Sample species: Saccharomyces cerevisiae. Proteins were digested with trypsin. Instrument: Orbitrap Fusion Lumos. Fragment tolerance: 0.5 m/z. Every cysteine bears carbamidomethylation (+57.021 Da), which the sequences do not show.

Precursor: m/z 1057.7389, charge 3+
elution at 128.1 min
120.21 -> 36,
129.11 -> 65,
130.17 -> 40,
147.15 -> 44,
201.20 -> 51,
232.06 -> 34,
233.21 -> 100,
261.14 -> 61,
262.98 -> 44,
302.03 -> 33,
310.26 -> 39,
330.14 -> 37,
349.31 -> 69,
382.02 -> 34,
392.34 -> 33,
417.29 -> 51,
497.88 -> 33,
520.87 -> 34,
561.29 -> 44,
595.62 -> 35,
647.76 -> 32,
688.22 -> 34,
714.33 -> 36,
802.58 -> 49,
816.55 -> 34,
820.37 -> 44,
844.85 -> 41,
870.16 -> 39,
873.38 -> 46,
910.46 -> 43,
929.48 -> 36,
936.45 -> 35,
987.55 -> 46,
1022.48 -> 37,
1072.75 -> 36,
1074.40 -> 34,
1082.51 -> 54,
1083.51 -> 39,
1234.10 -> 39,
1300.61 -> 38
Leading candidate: FIEAT(+79.97)KES(+79.97)DEDSDADEFFDAEEAASDK - 0.50; alternatively FIEAT(+79.97)KESDEDS(+79.97)DADEFFDAEEAASDK - 0.20; alternatively FIEATKES(+79.97)DEDS(+79.97)DADEFFDAEEAASDK - 0.20
Protein: Oxysterol-binding protein homolog 1 (SWH1, P35845) | Protein positions: 701-727 | Organism: Saccharomyces cerevisiae | Precursor neutral mass: 3170.195 Da
Fragment matches (first sequence):
120.21 -> 36 (F immonium),
129.11 -> 65 (y1-H2O),
130.17 -> 40 (unassigned),
147.15 -> 44 (y1),
201.20 -> 51 (unassigned),
232.06 -> 34 (unassigned),
233.21 -> 100 (a2),
261.14 -> 61 (b2),
262.98 -> 44 (unassigned),
302.03 -> 33 (unassigned),
310.26 -> 39 (unassigned),
330.14 -> 37 (unassigned),
349.31 -> 69 (y3),
382.02 -> 34 (unassigned),
392.34 -> 33 (unassigned),
417.29 -> 51 (unassigned),
497.88 -> 33 (unassigned),
520.87 -> 34 (unassigned),
561.29 -> 44 (unassigned),
595.62 -> 35 (unassigned),
647.76 -> 32 (unassigned),
688.22 -> 34 (unassigned),
714.33 -> 36 (unassigned),
802.58 -> 49 (unassigned),
816.55 -> 34 (unassigned),
820.37 -> 44 (y8),
844.85 -> 41 (unassigned),
870.16 -> 39 (unassigned),
873.38 -> 46 (unassigned),
910.46 -> 43 (unassigned),
929.48 -> 36 (unassigned),
936.45 -> 35 (unassigned),
987.55 -> 46 (unassigned),
1022.48 -> 37 (unassigned),
1072.75 -> 36 (unassigned),
1074.40 -> 34 (unassigned),
1082.51 -> 54 (y10),
1083.51 -> 39 (y10 iso1),
1234.10 -> 39 (unassigned),
1300.61 -> 38 (unassigned)